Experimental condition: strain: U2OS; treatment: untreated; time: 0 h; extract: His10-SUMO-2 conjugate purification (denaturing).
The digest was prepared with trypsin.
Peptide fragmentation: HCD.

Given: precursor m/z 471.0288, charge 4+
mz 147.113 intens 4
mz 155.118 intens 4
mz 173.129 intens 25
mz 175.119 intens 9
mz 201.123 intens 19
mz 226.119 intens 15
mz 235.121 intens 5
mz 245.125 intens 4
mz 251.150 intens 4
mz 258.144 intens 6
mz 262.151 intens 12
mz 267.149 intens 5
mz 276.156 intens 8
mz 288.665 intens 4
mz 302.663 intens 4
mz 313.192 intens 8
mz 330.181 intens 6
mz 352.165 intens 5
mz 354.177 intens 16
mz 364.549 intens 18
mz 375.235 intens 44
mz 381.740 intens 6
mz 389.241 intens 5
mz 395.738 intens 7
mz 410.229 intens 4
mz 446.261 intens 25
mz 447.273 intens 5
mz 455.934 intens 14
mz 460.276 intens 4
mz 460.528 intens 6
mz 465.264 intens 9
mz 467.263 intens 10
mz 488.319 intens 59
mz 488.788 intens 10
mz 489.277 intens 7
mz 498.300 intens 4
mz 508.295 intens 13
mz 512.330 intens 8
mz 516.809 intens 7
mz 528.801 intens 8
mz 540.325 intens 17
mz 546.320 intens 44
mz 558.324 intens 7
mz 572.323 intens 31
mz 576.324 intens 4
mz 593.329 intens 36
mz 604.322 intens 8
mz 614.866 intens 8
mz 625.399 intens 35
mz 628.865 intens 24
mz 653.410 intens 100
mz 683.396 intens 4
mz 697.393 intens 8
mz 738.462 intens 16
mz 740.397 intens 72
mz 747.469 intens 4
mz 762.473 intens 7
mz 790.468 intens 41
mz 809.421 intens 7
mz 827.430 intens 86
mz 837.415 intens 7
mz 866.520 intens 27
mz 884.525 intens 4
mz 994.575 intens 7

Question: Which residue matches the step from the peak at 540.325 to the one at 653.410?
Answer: Between the peaks lies a gap of 113.085, matching leucine or isoleucine (L/I), for which the residue mass is 113.084.

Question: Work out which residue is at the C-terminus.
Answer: Arginine, written R.

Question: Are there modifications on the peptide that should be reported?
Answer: Yes, it has carbamylation on the N-terminus.

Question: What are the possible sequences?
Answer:
1. (+43.01)-GLRGLLHPQQLHLLSR (secure, 99%)

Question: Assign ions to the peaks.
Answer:
- 175.119: y1 +R
- 262.151: y2 +S
- 375.235: y3 +L
- 488.319: y4 +L
- 313.192: y5++ +H
- 738.462: y6 +L
- 866.520: y7 +Q
- 994.575: y8 +Q
- 546.320: y9++ +P
- 364.549: y9+++
- 540.325: b5
- 653.410: b6 +L
- 790.468: b7 +H
- 395.738: b7++
- 508.295: b9++ +PQ
- 572.323: b10++ +Q
- 628.865: b11++ +L
- 697.393: b12++ +H
- 465.264: b12+++
- 245.125: y2-NH3
- 488.788: y8-H2O++
- 489.277: y8-NH3++
- 512.330: a5
- 762.473: a7
- 173.129: int LS-CO
- 201.123: int LS
- 226.119: int PQ
- 235.121: int HP
- 251.150: int LH
- 354.177: int PQQ
- 467.263: int PQQL
- 604.322: int PQQLH

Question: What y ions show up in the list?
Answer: y1, y2, y3, y4, y5, y6, y7, y8 and y9.

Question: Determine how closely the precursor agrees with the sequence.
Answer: Taking 471.0287 as the calculated m/z, the error equals +0.2 ppm.

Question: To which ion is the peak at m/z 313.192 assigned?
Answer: At m/z 313.192 the ion is y5++, which denotes the last 5 residues (HLLSR), charge 2+.